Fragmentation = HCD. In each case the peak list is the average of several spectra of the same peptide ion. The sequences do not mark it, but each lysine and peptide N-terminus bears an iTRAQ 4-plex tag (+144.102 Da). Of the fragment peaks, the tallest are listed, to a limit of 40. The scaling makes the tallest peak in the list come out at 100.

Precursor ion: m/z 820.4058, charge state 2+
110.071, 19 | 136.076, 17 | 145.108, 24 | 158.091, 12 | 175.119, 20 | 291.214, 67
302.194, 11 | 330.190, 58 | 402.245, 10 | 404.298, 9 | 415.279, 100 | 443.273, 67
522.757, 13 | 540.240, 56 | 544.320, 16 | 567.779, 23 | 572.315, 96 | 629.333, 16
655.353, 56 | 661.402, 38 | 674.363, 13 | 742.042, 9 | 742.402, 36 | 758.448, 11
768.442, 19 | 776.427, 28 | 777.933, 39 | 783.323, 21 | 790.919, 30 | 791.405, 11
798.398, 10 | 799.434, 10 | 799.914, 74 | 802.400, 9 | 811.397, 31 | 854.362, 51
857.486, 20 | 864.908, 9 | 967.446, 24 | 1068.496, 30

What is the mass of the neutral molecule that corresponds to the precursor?
1638.797 Da, found by subtracting 1.00728 from the m/z and multiplying the difference by 2.

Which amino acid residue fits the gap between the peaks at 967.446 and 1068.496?
The gap is 101.050, which matches threonine (T), residue mass 101.048.

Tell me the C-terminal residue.
Arginine, symbol R.

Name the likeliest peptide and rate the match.
AGGIETIANEYSDR, 0.99

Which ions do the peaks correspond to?
415.279 [a4], 572.315 [b5], 443.273 [b4], 330.190 [b3], 655.353 [b6-18], 540.240 [y4], 854.362 [y7], 811.397 [precursor-18^2], 1068.496 [y9], 967.446 [y8], 145.108 [tag ion], 783.323 [y6], 857.486 [b8], 175.119 [y1], 768.442 [b7-18], 136.076 [imm(Y)], 544.320 [a5], 158.091 [y1-17], 302.194 [a3]

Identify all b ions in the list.
b3, b4, b5 and b8.

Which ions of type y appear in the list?
y1, y4, y6, y7, y8 and y9.

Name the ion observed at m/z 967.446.
The peak at m/z 967.446 belongs to y8, i.e. the last 8 residues (IANEYSDR), charge 1+.